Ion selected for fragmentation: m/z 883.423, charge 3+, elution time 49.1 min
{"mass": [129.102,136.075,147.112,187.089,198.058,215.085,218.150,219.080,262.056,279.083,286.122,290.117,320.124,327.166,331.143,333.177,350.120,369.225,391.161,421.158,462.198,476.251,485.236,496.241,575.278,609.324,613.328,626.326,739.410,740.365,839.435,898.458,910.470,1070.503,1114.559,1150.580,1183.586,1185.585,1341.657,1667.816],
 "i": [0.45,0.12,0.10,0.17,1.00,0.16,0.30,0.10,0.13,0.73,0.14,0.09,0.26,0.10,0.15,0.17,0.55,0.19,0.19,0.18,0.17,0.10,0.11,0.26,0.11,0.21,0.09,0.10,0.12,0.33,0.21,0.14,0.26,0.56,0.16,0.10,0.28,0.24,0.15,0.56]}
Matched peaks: 147.112 y1 +K, 218.150 y2 +A, 333.177 y3 +D, 496.241 y4 +Y, 609.324 y5 +L, 740.365 y6 +M, 839.435 y7 +V, 910.470 y8 +A, 1070.503 y9 +C[+57.0215], 1183.586 y10 +I, 1341.657 y12 +SA, 1667.816 y15 +PTQ, 898.458 y16++ +K, 1114.559 y20++, 1185.585 y22++ +AA, 279.083 b2 +MM[+15.9949], 350.120 b3 +A, 421.158 b4 +A, 129.102 y1-H2O, 215.085 b2-CH4SO, 286.122 b3-CH4SO, 219.080 M[+15.9949]A internal, 290.117 M[+15.9949]AA internal, 320.124 GFD internal, 327.166 PTQ internal, 331.143 C[+57.0215]AV internal, 391.161 AGFD internal, 485.236 PTQSA internal, 136.075 Imm-Y
Best candidate: MM[+15.9949]AAGFDIKPTQSAIC[+57.0215]AVMLYDAK, medium, 75% or M[+15.9949]MAAGFDIKPTQSAIC[+57.0215]AVMLYDAK, very low, 20%

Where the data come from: Organism of origin: Prevotella intermedia ATCC 25611 = DSM 20706. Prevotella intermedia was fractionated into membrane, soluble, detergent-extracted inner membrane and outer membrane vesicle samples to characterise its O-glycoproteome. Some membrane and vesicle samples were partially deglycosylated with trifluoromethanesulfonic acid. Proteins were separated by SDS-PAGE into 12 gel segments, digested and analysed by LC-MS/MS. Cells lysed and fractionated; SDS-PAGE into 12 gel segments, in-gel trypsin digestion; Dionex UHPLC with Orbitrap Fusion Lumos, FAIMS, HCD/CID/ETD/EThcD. Protease used: trypsin. Instrument | Orbitrap Fusion Lumos.